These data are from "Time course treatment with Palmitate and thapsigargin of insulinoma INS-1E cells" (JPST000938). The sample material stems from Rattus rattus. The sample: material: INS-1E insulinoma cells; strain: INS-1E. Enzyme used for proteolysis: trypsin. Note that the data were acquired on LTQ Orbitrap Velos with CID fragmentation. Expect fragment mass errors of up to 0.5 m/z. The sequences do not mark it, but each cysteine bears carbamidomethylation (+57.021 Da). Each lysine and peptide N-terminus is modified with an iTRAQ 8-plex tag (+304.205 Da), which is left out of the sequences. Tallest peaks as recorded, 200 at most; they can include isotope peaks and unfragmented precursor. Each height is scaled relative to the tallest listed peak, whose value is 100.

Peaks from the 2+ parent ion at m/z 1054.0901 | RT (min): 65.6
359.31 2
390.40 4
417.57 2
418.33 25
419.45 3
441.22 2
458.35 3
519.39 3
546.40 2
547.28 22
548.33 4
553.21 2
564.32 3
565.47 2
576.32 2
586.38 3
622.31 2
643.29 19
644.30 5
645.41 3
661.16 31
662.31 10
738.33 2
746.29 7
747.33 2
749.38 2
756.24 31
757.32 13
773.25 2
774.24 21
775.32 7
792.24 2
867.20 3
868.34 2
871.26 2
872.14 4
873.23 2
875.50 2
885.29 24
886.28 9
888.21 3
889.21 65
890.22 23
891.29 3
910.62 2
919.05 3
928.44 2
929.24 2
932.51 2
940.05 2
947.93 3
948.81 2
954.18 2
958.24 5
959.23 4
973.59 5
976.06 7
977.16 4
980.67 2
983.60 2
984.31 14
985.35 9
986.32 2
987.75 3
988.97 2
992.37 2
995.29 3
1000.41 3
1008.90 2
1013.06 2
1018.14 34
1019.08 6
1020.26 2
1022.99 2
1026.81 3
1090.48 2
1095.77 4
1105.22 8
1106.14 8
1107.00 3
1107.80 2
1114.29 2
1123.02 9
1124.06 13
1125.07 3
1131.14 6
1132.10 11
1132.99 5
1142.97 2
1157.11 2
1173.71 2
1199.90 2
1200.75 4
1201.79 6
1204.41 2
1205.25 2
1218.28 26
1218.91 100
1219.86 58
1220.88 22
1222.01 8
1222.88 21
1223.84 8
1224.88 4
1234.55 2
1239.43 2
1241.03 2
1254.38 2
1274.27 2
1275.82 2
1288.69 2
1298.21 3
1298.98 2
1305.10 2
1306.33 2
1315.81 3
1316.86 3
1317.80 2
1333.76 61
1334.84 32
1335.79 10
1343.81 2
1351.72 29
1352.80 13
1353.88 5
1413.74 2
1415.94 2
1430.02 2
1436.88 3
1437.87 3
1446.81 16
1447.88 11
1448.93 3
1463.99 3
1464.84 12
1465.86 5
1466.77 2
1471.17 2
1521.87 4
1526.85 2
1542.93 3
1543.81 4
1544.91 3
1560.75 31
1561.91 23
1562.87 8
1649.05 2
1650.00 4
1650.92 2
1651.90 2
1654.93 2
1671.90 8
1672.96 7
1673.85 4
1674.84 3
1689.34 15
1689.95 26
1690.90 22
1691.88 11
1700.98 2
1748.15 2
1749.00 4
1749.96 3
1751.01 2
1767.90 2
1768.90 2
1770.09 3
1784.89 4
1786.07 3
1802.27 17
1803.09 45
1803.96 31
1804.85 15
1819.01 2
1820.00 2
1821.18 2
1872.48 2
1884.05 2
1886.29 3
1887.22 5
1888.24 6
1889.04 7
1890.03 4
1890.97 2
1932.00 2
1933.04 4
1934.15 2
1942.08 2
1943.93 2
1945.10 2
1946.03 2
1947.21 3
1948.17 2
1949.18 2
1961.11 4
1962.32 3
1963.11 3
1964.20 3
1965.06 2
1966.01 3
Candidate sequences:
  LENIDSFVELGQVALR (0.99)
Calculated mass: 2106.1628 Da; Mass error: +1.4 ppm; Bond coverage: 13 of 15; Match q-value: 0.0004; From protein: Nicastrin (Ncstn, Q8CGU6); Protein positions: 355-370; Precursor neutral mass: 2106.166 Da; Order not shown by the fragments: S6-F7, A14-L15
Identified fragments: {"359.31": "y3", "418.33": "b1", "419.45": "b1 M+1", "441.22": "y4-NH3", "458.35": "y4", "519.39": "a2", "547.28": "b2", "548.33": "b2 M+1", "586.38": "y5", "643.29": "y6 or b3-H2O", "661.16": "b3", "662.31": "b3 M+1", "756.24": "y7", "774.24": "b4", "775.32": "b4 M+1", "885.29": "y8", "886.28": "y8 M+1", "889.21": "b5", "890.22": "b5 M+1", "984.31": "y9", "985.35": "y9 M+1", "1218.91": "y11", "1219.86": "y11 M+1", "1333.76": "y12", "1334.84": "y12 M+1", "1351.72": "b9", "1352.80": "b9 M+1", "1446.81": "y13", "1447.88": "y13 M+1", "1464.84": "b10", "1465.86": "b10 M+1", "1521.87": "b11", "1543.81": "y14-NH3", "1544.91": "y14-NH3 M+1", "1560.75": "y14", "1561.91": "y14 M+1", "1671.90": "y15-H2O", "1672.96": "y15-H2O M+1", "1689.95": "y15", "1690.90": "y15 M+1", "1749.00": "b13", "1749.96": "b13 M+1", "1933.04": "b15", "1934.15": "b15 M+1"}